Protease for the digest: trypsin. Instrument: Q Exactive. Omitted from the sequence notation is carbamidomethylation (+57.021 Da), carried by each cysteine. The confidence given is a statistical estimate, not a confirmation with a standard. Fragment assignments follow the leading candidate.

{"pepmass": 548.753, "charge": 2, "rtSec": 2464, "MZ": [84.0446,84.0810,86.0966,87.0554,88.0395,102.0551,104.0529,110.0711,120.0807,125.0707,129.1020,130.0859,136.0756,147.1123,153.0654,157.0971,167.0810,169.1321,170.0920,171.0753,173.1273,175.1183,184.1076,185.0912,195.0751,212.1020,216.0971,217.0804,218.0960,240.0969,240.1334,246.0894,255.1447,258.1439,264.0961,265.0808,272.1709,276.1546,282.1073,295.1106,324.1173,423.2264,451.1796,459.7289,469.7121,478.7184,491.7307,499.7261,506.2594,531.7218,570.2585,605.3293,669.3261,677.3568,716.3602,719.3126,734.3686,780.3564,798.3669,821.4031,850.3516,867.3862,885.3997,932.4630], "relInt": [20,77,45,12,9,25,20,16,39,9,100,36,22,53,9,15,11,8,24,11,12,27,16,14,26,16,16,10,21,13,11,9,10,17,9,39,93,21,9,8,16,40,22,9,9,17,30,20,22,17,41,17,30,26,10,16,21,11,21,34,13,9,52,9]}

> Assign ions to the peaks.
147.1123: y1
276.1546: y2
423.2264: y3
570.2585: y4
669.3261: y5
798.3669: y6
885.3997: y7
491.7307: y8(2+)
212.1020: b2
129.1020: y1-H2O
130.0859: y1-NH3
258.1439: y2-H2O
506.2594: y4-CH4SO
605.3293: y5-CH4SO
734.3686: y6-CH4SO
780.3564: y6-H2O
821.4031: y7-CH4SO
867.3862: y7-H2O
459.7289: y8-CH4SO(2+)
195.0751: b2-NH3
282.1073: b3-NH3
87.0554: a1
184.1076: a2
84.0446: immonium E-H2O
84.0810: immonium K-NH3
102.0551: immonium E
104.0529: immonium M
120.0807: immonium F

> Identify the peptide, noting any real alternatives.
{"NPSEVM(ox)FEK": "high, 99%"}

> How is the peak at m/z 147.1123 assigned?
m/z 147.1123 is y1: the last residue (K), charge 1+.